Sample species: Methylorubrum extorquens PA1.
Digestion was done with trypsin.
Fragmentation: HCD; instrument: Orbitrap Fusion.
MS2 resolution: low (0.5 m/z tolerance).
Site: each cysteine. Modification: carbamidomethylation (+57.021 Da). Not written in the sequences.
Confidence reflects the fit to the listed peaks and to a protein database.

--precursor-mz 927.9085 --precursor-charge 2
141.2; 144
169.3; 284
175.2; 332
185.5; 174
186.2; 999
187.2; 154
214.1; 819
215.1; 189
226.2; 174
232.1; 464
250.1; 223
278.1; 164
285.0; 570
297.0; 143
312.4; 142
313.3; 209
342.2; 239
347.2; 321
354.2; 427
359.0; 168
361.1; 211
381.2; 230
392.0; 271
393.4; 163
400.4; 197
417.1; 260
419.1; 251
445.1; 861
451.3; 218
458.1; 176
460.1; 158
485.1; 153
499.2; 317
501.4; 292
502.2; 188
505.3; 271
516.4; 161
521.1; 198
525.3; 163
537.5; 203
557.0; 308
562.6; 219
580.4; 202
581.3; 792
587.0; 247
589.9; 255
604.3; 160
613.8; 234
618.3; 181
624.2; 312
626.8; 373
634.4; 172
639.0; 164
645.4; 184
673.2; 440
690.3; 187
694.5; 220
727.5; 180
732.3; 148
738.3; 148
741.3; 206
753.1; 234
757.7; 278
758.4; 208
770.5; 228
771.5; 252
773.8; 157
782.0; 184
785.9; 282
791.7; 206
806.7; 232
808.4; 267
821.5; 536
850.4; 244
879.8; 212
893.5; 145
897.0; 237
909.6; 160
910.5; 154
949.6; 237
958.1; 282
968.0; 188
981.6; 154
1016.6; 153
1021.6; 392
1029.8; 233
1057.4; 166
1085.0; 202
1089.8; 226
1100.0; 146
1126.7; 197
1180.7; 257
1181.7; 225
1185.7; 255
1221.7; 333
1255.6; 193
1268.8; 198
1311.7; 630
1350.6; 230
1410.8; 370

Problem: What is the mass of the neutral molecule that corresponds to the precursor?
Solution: M = (m/z − 1.00728) × 2 = 1853.802 Da.

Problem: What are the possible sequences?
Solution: NVACVGDDDQSIYGWR
P(correct): 99%

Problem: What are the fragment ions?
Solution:
ion	m/z
y1	175.2
y2	361.1
y4	581.3
y5	694.5
y7	909.6
y11	1311.7
y12	1410.8
y13^2	785.9
y14^2	821.5
b2	214.1
b3	285.0
b4	445.1
b10-NH3	1057.4
a2	186.2
a4	417.1

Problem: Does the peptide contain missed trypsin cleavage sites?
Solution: Zero.